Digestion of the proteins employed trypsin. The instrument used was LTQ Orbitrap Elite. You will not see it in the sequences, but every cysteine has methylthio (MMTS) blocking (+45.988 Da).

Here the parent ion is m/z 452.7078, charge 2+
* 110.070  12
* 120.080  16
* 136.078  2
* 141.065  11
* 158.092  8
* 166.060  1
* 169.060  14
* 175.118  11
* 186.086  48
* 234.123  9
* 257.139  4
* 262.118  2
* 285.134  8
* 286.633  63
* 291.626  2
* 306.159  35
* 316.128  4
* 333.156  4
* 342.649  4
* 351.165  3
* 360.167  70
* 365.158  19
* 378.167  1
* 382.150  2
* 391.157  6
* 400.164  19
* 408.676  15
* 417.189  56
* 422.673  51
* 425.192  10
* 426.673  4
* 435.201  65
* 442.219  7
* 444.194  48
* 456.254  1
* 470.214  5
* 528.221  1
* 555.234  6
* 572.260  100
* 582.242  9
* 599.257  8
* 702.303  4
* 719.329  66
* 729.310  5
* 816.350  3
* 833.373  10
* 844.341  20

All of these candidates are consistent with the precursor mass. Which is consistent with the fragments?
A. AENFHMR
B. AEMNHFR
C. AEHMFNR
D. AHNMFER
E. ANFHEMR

E, which is ANFHEMR. Count the b and y ions that match: 5 for A, 3 for B, 3 for C, 3 for D and 13 for E.

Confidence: 99%
Ion assignments:
- 572.260: y4
- 360.167: y5++
- 719.329: y5
- 435.201: y3
- 286.633: y4++
- 417.189: y6++
- 186.086: b2
- 444.194: parent-NH3++
- 306.159: y2
- 120.080: immonium F
- 408.676: y6-NH3++
- 169.060: b2-NH3
- 110.070: immonium H
- 175.118: y1
- 833.373: y6
- 234.123: internal NF-CO
- 158.092: a2
- 599.257: b5
- 285.134: internal FH
- 442.219: a4
- 555.234: y4-NH3
- 470.214: b4
- 316.128: b3-NH3
- 257.139: internal FH-CO
- 333.156: b3
- 702.303: y5-NH3
- 351.165: y5-H2O++
- 816.350: y6-NH3
- 262.118: internal NF
- 528.221: internal NFHE